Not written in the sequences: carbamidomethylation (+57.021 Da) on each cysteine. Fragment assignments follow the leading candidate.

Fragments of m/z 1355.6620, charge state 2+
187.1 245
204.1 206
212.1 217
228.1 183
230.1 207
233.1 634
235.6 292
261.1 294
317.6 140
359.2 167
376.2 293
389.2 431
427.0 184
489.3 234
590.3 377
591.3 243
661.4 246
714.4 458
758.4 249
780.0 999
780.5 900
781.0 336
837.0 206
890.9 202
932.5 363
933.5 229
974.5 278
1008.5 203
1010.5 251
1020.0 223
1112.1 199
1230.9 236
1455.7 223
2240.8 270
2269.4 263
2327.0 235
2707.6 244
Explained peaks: -
Peptide call: no confident match
Neutral mass: 2709.309 Da

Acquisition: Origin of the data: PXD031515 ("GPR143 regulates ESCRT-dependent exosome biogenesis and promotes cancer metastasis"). The material is from Homo sapiens. The instrument was Q Exactive. MS2 resolution: low (0.5 m/z tolerance).